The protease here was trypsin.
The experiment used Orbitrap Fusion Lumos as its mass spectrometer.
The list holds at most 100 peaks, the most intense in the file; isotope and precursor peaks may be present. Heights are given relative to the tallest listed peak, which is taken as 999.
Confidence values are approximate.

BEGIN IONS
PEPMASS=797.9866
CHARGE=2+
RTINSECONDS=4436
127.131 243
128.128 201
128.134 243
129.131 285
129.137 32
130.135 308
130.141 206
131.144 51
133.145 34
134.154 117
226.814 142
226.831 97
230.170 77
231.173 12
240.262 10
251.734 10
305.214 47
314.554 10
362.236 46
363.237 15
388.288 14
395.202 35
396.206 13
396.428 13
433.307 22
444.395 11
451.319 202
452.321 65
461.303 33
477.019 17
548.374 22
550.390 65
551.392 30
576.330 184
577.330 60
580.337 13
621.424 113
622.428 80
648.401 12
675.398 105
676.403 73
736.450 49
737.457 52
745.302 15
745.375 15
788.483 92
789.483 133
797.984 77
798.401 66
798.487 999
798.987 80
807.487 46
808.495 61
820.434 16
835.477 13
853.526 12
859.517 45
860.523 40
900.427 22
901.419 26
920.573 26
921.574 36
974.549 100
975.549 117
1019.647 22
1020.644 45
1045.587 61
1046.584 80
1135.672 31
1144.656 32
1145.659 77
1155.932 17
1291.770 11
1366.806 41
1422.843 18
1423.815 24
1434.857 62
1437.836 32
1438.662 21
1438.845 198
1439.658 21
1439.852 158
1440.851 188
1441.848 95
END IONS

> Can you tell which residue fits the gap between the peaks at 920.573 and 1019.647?
Taking the difference yields 99.074, in agreement with valine (V), residue mass 99.068.

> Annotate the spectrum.
mz,ion
127.131,reporter ion
128.128,reporter ion
128.134,reporter ion
129.131,reporter ion
129.137,reporter ion
130.135,reporter ion
130.141,reporter ion
131.144,reporter ion
133.145,reporter ion
134.154,reporter ion
305.214,tag ion
362.236,b(1)
363.237,b(1) 13C
433.307,a(2)
451.319,y(1)
452.321,y(1) 13C
461.303,b(2)
550.390,y(2)
551.392,y(2) 13C
576.330,b(3)
577.330,b(3) 13C
621.424,y(3)
622.428,y(3) 13C
675.398,b(4)
676.403,b(4) 13C
736.450,y(4)
788.483,b(5)
797.984,parent^2
807.487,y(5)
859.517,b(6)
860.523,b(6) 13C
920.573,y(6)
974.549,b(7)
975.549,b(7) 13C
1019.647,y(7)
1045.587,b(8)
1144.656,b(9)

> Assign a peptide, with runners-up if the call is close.
(+304.21)-GVN(+0.98)VLADAVK(+304.21)
Conf.: 99%
Close rivals: none found

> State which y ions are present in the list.
y1, y2, y3, y4, y5, y6 and y7.